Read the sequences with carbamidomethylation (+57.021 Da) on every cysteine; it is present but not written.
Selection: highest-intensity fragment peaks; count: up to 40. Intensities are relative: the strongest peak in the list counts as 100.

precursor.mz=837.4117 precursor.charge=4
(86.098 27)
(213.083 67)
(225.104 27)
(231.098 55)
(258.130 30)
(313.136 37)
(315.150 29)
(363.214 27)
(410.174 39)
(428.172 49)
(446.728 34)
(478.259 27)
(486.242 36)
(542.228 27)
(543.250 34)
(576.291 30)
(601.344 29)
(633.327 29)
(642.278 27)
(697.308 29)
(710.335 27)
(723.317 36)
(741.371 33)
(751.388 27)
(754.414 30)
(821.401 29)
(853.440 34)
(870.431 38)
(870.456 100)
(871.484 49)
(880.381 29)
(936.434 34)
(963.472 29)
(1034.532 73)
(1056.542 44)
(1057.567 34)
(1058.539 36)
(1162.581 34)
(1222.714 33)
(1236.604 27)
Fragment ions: 870.46: y8, 1034.53: b10, 428.17: internal PDSQ, 1056.54: y9, 446.73: b8++, 853.44: y8-NH3, 633.33: y11-H2O++, 963.47: b9, 86.10: immonium L/I
Match: HNTPSLLEAALTQEASTPDSQVWPTAPDITR - weak

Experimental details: The sample was sourced from Homo sapiens. Recorded for this sample: material: induced pluripotent stem cells; strain: 32R1-P32. The protein sample was treated with trypsin for digestion. Tandem mass spectra were obtained on TripleTOF 5600.